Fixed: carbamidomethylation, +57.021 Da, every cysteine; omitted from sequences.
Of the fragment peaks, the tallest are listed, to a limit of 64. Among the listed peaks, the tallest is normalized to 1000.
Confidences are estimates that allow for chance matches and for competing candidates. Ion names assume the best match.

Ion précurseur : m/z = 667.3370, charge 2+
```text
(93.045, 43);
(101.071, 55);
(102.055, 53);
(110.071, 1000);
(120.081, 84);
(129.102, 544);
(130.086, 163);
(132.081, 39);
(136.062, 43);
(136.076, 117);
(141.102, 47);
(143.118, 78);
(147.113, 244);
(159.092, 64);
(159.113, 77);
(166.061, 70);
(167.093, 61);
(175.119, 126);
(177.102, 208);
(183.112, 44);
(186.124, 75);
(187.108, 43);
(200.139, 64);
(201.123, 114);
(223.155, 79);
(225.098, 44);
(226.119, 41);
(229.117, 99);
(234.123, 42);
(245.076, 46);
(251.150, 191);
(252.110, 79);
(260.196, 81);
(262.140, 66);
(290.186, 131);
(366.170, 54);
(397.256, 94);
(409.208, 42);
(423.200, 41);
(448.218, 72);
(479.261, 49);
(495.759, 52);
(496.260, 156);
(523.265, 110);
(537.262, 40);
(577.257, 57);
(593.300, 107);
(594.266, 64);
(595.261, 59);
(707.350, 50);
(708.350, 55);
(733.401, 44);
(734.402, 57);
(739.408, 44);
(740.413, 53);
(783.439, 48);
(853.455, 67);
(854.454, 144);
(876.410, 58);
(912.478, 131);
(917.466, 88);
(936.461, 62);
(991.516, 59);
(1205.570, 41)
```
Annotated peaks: y1+ +K at 147.113, y2+ +D at 262.140, y3+ +W at 448.218, y4+ +E at 577.257, y7+ +ALD at 876.410, y10+ +TDL at 1205.570, y1-H2O+ at 129.102, y1-NH3+ at 130.086, imm. E at 102.055, imm. W at 159.092
Potential peptides: {"KTDLALDEWDK": "high"}
Modified residues: none
Monoisotopic mass: 1332.6561 Da
Precursor mass error: +2.5 ppm
Share of listed intensity explained: 21%
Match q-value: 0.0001
Species: Escherichia coli
Observed mass: 1332.659 Da
Order not fixed by the main ion series: T2-L4, A5-D7

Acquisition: Sample from Escherichia coli. The peptides come from proteins digested with trypsin. Acquisition details: instrument Q Exactive, fragmentation HCD.